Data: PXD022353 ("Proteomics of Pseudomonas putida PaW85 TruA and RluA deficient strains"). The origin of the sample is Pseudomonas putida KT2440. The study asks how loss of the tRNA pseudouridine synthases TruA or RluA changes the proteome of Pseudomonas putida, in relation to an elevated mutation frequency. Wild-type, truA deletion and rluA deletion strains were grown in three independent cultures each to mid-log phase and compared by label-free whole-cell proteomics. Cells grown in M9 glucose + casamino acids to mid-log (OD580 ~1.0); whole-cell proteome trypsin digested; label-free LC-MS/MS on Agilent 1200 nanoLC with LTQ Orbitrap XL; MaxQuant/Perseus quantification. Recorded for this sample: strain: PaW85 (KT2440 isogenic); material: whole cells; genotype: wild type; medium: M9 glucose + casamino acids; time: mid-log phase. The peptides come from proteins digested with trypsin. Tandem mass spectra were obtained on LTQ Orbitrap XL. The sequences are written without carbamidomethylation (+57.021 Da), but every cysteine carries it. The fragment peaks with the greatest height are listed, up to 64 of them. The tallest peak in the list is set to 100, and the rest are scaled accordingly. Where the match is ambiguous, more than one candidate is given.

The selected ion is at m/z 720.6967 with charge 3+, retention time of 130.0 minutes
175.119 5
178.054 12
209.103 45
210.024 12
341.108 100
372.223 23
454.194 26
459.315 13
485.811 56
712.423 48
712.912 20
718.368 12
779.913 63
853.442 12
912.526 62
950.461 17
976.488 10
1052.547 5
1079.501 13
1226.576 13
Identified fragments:
| m/z | ion |
|---|---|
| 209.103 | b2 |
| 718.368 | y6 |
| 950.461 | y8 |
| 976.488 | y17 2+ |
| 1079.501 | y9 |
| 1226.576 | y10 |
Best candidate: AHAGKLENIFETMGQEEKK (confidence 0.90)
Error: +0.1 ppm
Bonds covered: 5 of 18
Protein match: Translation initiation factor IF-2 (infB, Q88DV7)
Residues: 626-644
Neutral mass: 2159.068 Da
Order not shown by the fragments: A1-H2, A3-I9, T12-M13, G14-K19